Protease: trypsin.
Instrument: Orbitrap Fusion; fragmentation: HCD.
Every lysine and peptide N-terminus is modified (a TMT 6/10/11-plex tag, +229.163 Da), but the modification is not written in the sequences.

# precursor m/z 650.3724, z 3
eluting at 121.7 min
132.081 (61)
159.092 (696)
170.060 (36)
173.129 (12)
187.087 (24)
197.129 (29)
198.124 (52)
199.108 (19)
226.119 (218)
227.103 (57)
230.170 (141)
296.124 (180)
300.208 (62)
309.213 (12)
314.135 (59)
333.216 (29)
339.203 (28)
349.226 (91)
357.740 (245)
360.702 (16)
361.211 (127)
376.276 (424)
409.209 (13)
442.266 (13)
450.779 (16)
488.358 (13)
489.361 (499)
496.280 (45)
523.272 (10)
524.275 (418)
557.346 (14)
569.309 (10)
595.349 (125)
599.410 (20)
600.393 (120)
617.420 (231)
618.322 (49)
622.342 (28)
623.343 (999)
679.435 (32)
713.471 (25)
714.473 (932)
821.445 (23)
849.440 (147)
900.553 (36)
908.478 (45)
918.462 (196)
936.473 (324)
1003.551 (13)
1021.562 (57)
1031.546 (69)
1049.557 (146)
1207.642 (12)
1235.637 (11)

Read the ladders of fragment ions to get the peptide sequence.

With a charge of 3+, the precursor at m/z 650.3724 amounts to 1948.095 Da as a neutral molecule.

y ions in order from the C-terminus, measured from water plus a proton (19.018):
y1 376.276: +357.258 = K(+229.16)
y2 489.361: +113.085 = L/I
y3 617.420: +128.059 = Q
y4 714.473: +97.053 = P
y5 900.553: +186.080 = W
What is left from the last y ion to MH+: 1048.55 = a gap (residues unknown)

b ladder (N-terminus first), start = proton (1.007):
b1 361.211: +360.204 = M with the terminal +229.16
b2 524.275: +163.064 = Y
b3 623.343: +99.068 = V
b5 849.440: +226.097 = a gap (could be E + P, in either order)
b6 936.473: +87.033 = S
b7 1049.557: +113.084 = L/I
b8 1235.637: +186.080 = W

That gives MYV[226.097]SLWPQLK; these steps do not settle the rest. L stands for leucine or isoleucine, which have the same mass.

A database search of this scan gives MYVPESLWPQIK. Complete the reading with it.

Gap 226.097 -> PE (226.095)
Total: 1948.090 Da calculated, 1948.095 Da from the precursor.

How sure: 0.99
Explained peaks:
- 159.092: imm(W)
- 197.129: internal VP
- 198.124: internal PQ-CO
- 199.108: internal PE-CO
- 226.119: internal PQ
- 227.103: internal PE
- 230.170: tag ion
- 296.124: internal PES-H2O
- 309.213: y3++
- 314.135: internal PES
- 333.216: a1+
- 339.203: internal PQI
- 349.226: y4-NH3++
- 357.740: y4++
- 361.211: b1+
- 376.276: y1+
- 442.266: y5-NH3++
- 450.779: y5++
- 489.361: y2+
- 496.280: a2+
- 524.275: b2+
- 595.349: a3+
- 599.410: y3-H2O+
- 600.393: y3-NH3+
- 617.420: y3+
- 623.343: b3+
- 714.473: y4+
- 821.445: a5+
- 849.440: b5+
- 900.553: y5+
- 908.478: a6+
- 918.462: b6-H2O+
- 936.473: b6+
- 1021.562: a7+
- 1031.546: b7-H2O+
- 1049.557: b7+
- 1207.642: a8+
- 1235.637: b8+